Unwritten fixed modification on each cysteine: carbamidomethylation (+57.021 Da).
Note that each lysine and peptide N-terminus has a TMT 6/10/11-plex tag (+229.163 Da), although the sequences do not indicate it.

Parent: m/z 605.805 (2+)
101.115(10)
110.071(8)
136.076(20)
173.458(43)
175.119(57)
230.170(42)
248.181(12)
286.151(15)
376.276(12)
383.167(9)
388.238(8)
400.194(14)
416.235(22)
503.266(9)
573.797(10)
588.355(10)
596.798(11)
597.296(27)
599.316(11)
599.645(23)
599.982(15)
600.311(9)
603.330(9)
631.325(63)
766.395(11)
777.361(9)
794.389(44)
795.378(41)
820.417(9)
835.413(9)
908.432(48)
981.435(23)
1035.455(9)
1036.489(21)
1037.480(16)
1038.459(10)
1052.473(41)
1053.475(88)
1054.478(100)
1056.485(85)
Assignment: GESQYNQR (firm, 99%)
Mods: only the fixed ones
Chemical formula: C47[13C]4H80N15[15N]O18
Calculated monoisotopic mass: 1209.5941 Da
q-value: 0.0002
Protein match: Cilia- and flagella-associated protein 58 (CFAP58, Q5T655)
Position in protein: 641-648
Measured neutral mass: 1209.595 Da
Peak annotations:
101.115(10) [n/a]
110.071(8) [n/a]
136.076(20) [Imm-Y]
173.458(43) [n/a]
175.119(57) [y(1)]
230.170(42) [intact tag]
248.181(12) [n/a]
286.151(15) [y(2)-NH3]
376.276(12) [n/a]
383.167(9) [n/a]
388.238(8) [a(2)]
400.194(14) [y(3)-NH3]
416.235(22) [b(2)]
503.266(9) [b(3)]
573.797(10) [n/a]
588.355(10) [n/a]
596.798(11) [prec-H2O++]
597.296(27) [prec-NH3++]
599.316(11) [n/a]
599.645(23) [n/a]
599.982(15) [n/a]
600.311(9) [n/a]
603.330(9) [a(4)]
631.325(63) [b(4)]
766.395(11) [a(5)]
777.361(9) [b(5)-NH3]
794.389(44) [b(5)]
795.378(41) [y(6)]
820.417(9) [n/a]
835.413(9) [n/a]
908.432(48) [b(6)]
981.435(23) [n/a]
1035.455(9) [n/a]
1036.489(21) [b(7)]
1037.480(16) [n/a]
1038.459(10) [n/a]
1052.473(41) [n/a]
1053.475(88) [n/a]
1054.478(100) [n/a]
1056.485(85) [n/a]

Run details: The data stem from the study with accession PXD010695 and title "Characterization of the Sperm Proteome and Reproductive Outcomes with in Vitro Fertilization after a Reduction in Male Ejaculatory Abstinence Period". The biological source of the sample is Homo sapiens. The sample: material: sperm from semen; clinical group: normal. Digestion protease: trypsin. The instrument was Orbitrap Fusion, and the fragmentation method was HCD.